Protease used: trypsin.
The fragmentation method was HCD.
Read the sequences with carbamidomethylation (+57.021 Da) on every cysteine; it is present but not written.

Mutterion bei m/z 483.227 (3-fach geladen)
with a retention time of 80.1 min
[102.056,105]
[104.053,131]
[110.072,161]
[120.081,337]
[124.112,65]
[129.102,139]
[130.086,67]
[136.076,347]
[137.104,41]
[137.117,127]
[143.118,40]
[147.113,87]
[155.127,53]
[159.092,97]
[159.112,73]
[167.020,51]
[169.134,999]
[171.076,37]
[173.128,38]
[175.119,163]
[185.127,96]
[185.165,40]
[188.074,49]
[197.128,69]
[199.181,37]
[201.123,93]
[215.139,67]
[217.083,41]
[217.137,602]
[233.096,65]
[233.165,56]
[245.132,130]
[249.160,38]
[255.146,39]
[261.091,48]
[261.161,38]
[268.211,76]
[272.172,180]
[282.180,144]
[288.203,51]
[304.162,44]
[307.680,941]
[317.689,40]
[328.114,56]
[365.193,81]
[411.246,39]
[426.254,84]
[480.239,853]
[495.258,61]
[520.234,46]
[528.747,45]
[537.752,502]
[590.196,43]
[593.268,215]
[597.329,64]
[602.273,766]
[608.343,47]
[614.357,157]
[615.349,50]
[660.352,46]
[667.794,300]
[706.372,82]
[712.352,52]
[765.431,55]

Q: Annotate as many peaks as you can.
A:
- 175.119: y1
- 272.172: y2
- 614.357: y4
- 307.680: y4(2+)
- 365.193: y5(2+)
- 480.239: y7(2+)
- 537.752: y8(2+)
- 602.273: y9(2+)
- 667.794: y10(2+)
- 245.132: b2
- 255.146: y2-NH3
- 411.246: y3-NH3
- 597.329: y4-NH3
- 712.352: y5-NH3
- 528.747: y8-H2O(2+)
- 593.268: y9-H2O(2+)
- 217.137: a2
- 217.083: N(+0.98)T internal
- 233.096: ME-CO internal
- 261.091: ME internal
- 102.056: imm. E
- 104.053: imm. M
- 159.092: imm. W

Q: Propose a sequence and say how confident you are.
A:
* LMEN(+0.98)TEDWRPR | high